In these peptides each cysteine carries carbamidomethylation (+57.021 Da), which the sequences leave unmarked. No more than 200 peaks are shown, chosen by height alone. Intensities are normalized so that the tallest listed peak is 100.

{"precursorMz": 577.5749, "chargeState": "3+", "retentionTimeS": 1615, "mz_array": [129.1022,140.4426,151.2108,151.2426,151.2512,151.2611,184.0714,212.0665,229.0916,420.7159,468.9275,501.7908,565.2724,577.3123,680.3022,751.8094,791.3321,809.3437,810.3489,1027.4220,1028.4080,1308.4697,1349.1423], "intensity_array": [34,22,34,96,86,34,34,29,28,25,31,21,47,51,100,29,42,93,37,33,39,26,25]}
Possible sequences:
#1 NNSEKMSMEDENFR, probability 0.90
Calculated mass: 1729.7036 Da
Explained intensity: 44%
Protein match: Zinc finger CCCH domain-containing protein 14 (ZC3H14, Q6PJT7)
Peak identities: 212.07 [b2-NH3] | 229.09 [b2] | 565.27 [y4] | 680.30 [y5] | 751.81 [y12^2+] | 791.33 [b7] | 809.34 [y6] | 810.35 [y6 M+1] | 1027.42 [y8]

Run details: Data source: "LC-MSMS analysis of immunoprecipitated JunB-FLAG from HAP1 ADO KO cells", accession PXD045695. Organism(s): Homo sapiens. Protease: trypsin. Instrument = Orbitrap Eclipse; fragmentation = HCD.